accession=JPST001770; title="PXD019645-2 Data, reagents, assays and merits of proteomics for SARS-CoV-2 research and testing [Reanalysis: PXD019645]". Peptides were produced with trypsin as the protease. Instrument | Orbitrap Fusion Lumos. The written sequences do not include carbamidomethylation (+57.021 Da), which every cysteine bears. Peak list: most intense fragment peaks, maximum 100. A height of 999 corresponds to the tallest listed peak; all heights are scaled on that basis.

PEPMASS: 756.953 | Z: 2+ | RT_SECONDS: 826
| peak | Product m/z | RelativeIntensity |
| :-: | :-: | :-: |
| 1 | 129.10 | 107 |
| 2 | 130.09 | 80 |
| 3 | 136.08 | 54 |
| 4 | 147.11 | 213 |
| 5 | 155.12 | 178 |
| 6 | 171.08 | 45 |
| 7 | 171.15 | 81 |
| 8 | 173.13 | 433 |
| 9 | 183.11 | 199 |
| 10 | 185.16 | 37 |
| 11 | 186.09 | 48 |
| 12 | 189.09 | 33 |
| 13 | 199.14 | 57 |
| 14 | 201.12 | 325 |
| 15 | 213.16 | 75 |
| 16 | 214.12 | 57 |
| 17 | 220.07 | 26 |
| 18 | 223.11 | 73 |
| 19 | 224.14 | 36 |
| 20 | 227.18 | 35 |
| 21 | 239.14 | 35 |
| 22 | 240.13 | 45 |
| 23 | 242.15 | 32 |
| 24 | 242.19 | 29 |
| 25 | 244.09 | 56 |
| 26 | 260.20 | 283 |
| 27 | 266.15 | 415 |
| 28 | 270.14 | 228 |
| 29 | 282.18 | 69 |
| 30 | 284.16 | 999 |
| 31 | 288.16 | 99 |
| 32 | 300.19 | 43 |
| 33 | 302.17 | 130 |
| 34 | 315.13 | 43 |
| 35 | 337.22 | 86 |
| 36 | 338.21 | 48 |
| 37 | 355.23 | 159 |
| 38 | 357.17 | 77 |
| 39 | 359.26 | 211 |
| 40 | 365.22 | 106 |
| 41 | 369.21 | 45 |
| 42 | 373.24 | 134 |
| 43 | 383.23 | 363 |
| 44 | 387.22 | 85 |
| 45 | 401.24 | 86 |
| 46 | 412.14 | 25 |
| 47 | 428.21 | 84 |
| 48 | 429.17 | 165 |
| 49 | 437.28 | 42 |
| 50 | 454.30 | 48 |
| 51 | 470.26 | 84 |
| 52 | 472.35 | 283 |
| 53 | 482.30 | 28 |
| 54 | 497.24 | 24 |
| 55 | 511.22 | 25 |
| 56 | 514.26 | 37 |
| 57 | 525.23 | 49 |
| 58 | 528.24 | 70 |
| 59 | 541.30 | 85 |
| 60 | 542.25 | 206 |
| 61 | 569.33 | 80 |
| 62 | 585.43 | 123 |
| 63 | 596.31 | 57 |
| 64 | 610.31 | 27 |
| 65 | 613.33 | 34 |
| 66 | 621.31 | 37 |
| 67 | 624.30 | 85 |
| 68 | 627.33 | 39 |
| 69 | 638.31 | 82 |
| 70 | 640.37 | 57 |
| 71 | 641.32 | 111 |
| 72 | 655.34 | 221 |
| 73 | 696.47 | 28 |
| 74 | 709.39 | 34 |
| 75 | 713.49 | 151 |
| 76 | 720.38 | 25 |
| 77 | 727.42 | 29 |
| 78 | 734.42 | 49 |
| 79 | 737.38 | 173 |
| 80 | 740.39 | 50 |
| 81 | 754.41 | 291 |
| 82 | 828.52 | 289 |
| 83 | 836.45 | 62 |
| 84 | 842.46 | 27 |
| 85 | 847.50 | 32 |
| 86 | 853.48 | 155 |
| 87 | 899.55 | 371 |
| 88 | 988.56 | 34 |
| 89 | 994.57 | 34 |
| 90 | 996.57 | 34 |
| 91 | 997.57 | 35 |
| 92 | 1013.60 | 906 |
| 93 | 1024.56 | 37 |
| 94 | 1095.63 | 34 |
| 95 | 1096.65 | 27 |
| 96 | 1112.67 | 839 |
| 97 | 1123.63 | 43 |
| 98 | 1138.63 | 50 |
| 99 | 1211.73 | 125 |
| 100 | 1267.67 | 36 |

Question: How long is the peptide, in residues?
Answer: Residue count: 14.

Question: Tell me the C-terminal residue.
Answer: It is lysine (K).

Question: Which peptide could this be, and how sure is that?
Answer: LSTVVNADQILVIK
Estimated confidence: very high, 99%

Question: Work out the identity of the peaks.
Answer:
* 129.10 = y1-H2O
* 130.09 = y1-NH3
* 147.11 = y1
* 171.08 = int ST-H2O
* 171.15 = int VV-CO
* 173.13 = a2
* 183.11 = b2-H2O
* 185.16 = int LV-CO
* 186.09 = int NA
* 189.09 = int ST
* 199.14 = int VV
* 201.12 = b2
* 213.16 = int LV
* 214.12 = int VN
* 227.18 = int IL
* 242.15 = int QI
* 242.19 = y2-H2O
* 244.09 = int DQ
* 260.20 = y2
* 270.14 = int STV-H2O
* 282.18 = int TVV-H2O
* 284.16 = b3-H2O
* 288.16 = int STV
* 300.19 = int TVV
* 302.17 = b3
* 315.13 = int ADQ
* 355.23 = int QIL
* 357.17 = int DQI
* 359.26 = y3
* 373.24 = a4
* 383.23 = b4-H2O
* 387.22 = int STVV
* 401.24 = b4
* 428.21 = int ADQI
* 429.17 = int NADQ
* 454.30 = int QILV
* 470.26 = int DQIL
* 472.35 = y4
* 482.30 = b5-H2O
* 585.43 = y5
* 696.47 = y6-NH3
* 713.49 = y6
* 828.52 = y7
* 899.55 = y8
* 996.57 = y9-NH3
* 997.57 = y9-NH3 13C
* 1013.60 = y9
* 1095.63 = y10-NH3
* 1112.67 = y10
* 1211.73 = y11

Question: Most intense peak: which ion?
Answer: The signal at m/z 284.16 corresponds to b3-H2O, namely the first 3 residues (LST), charge 1+ after loss of water.

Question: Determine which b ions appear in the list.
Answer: b2, b3 and b4.

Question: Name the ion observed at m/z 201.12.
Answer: The ion observed at m/z 201.12 is b2. It represents the first 2 residues (LS), charge 1+.

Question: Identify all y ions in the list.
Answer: y1, y2, y3, y4, y5, y6, y7, y8, y9, y10 and y11.